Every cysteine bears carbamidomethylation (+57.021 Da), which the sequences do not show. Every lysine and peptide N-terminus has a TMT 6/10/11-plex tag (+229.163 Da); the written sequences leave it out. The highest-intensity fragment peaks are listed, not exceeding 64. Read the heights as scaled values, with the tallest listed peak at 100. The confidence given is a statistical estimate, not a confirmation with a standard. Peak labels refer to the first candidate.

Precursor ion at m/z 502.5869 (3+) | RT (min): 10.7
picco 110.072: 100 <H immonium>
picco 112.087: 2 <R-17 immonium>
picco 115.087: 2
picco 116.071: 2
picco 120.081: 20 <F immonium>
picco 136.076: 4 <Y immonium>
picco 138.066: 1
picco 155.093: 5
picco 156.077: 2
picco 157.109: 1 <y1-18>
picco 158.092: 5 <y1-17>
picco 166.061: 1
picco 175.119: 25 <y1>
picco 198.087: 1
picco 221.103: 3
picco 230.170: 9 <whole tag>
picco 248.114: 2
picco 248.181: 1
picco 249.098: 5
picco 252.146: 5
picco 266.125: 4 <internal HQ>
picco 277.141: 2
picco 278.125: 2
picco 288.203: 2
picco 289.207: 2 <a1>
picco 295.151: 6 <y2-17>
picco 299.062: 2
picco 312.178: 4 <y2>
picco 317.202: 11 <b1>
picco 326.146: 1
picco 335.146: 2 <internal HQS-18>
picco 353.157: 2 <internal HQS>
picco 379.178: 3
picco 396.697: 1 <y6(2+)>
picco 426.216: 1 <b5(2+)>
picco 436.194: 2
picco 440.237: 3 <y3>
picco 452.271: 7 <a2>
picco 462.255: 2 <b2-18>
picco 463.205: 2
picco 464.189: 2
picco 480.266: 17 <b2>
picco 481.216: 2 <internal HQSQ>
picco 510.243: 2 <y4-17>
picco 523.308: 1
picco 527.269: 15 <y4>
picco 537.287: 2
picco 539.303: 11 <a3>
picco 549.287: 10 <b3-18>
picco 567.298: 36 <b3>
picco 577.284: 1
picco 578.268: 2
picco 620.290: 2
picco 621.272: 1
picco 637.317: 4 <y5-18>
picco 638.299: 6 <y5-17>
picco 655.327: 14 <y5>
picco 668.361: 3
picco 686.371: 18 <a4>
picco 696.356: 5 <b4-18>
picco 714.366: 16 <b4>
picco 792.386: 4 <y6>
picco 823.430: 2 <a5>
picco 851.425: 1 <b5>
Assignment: SYSFHQSQHR (confidence 99%)
PTMs: only the fixed ones
Error: +1.0 ppm
Intensity explained: 86%
From protein: Periphilin-1 (PPHLN1, Q8NEY8)
Order taken from the database: none

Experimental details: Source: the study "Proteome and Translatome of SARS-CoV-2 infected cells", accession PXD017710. Organism: Homo sapiens. Experimental condition: run type: fraction series; material: cells; fraction: 8. The proteins were cleaved with trypsin. Instrument: Q Exactive HF (fragmentation by HCD).